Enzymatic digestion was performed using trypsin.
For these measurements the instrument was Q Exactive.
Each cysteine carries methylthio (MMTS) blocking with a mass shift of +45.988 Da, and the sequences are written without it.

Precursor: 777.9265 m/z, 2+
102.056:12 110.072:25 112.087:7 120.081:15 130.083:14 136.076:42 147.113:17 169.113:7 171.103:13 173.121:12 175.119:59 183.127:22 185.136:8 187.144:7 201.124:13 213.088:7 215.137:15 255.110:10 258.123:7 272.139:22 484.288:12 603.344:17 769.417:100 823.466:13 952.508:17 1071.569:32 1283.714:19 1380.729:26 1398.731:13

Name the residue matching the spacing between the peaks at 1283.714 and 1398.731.
The difference is 115.017, which corresponds to aspartate (D), residue mass 115.027.

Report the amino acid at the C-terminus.
R, that is, arginine.

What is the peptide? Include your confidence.
RDVLPLEEVSIER
ID confidence: 0.99
Close rivals: none found

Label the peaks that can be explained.
102.056 imm E; 112.087 imm R-NH3; 175.119 y1; 201.124 internal-SI; 255.110 b2-NH3; 272.139 b2; 484.288 b4; 603.344 y5; 769.417 prec-NH3++; 823.466 b7; 952.508 b8; 1071.569 y9; 1283.714 y11; 1380.729 b12; 1398.731 y12